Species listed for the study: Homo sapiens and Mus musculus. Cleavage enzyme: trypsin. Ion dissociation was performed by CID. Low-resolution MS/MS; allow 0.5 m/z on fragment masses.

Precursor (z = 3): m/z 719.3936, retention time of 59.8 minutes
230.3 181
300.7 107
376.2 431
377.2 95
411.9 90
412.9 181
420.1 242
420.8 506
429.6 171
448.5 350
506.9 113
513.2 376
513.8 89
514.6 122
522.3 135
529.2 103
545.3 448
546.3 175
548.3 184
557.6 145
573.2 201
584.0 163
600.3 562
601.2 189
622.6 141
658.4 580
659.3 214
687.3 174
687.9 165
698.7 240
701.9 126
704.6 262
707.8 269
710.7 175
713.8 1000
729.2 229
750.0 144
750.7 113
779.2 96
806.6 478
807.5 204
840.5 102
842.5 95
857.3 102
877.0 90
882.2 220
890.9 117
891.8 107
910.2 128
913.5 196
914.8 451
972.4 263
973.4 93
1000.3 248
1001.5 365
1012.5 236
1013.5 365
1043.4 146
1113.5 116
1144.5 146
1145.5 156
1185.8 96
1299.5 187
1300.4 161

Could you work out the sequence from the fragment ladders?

Neutral precursor mass: 2155.159 Da, from m/z 719.3936 at charge 3+.

The y series goes from the C-terminus, and its starting value is water plus a proton (19.018):
y1 376.2: +357.2 = K(+229.16)
y2 513.2: +137.0 = H
y3 600.3: +87.1 = S
y4 729.2: +128.9 = E
y5 857.3: +128.1 = Q
y6 972.4: +115.1 = D
y7 1043.4: +71.0 = A
y8 1144.5: +101.1 = T
From the last y ion up to MH+: 1011.7 = a gap that this step does not resolve

b series, N-terminal end first, starting from the mass of a proton (1.007):
b? 545.3: +544.3 = a gap (could be E + W, after taking off the terminal +229.16, in either order)
b? 658.4: +113.1 = L/I
b? 842.5: +184.1 = a gap (could be A + L/I, or P + S, in either order)
b? 913.5: +71.0 = A
b? 1012.5: +99.0 = V
b? 1113.5: +101.0 = T
b? 1299.5: +186.0 = a gap (could be W, or A + D, or E + G, or S + V, in either order)

Partial sequence: [gap 544.3]L[gap 184.1]AVTADQESHK(tmt). Mass does not tell L from I, so L stands for either.

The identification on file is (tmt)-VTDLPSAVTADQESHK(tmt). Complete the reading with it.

The gap of 544.3 is (tmt)-VTD, calculated 544.306.
The gap of 184.1 is PS, calculated 184.085.
The peptide's calculated mass is 2155.153 Da.

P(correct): 99%
Assignments: 300.7 -> y3^2+, 376.2 -> y1, 377.2 -> y1 M+1, 506.9 -> b8^2+, 513.2 -> y2, 522.3 -> y7^2+, 545.3 -> b3, 546.3 -> b3 M+1, 548.3 -> b9-H2O^2+, 573.2 -> y8^2+, 600.3 -> y3, 601.2 -> y3 M+1, 622.6 -> y9^2+, 658.4 -> b4, 659.3 -> b4 M+1, 729.2 -> y4, 750.0 -> y12^2+, 806.6 -> y13^2+, 842.5 -> b6, 857.3 -> y5, 890.9 -> b15^2+, 913.5 -> b7, 914.8 -> y15^2+, 972.4 -> y6, 973.4 -> y6 M+1, 1012.5 -> b8, 1043.4 -> y7, 1113.5 -> b9, 1144.5 -> y8, 1299.5 -> b11, 1300.4 -> b11 M+1